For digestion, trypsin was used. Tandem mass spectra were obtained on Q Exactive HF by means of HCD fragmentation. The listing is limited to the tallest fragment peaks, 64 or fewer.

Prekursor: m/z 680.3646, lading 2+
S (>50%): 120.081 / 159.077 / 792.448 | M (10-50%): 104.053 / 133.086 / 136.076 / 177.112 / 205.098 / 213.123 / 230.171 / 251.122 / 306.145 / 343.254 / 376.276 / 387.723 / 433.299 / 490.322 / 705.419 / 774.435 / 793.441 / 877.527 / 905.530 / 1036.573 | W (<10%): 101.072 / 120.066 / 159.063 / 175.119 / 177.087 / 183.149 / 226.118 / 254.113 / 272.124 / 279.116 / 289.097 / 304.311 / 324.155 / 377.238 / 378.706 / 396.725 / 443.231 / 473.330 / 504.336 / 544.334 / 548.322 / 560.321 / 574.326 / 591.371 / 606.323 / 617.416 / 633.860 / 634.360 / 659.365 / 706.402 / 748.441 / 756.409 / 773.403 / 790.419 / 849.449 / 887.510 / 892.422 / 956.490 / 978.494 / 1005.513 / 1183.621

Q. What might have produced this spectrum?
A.
1. (tmt)-IFTNSLMFGT, 0.99

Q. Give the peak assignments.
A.
* 120.081 = Imm-F
* 792.448 = b5
* 159.077 = y2-H2O
* 905.530 = b6
* 306.145 = y3-H2O
* 104.053 = Imm-M
* 1036.573 = b7
* 774.435 = b5-H2O
* 230.171 = cleaved tag
* 705.419 = b4
* 343.254 = b1
* 205.098 = internal FG
* 251.122 = internal MF-CO
* 490.322 = b2
* 120.066 = y1
* 591.371 = b3
* 177.087 = y2
* 324.155 = y3
* 279.116 = internal MF

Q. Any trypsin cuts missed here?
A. No site was missed.

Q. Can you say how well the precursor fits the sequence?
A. Computed m/z 680.3626, giving +2.9 ppm error.

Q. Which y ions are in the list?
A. y1, y2 and y3.

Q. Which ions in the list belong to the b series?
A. b1, b2, b3, b4, b5, b6 and b7.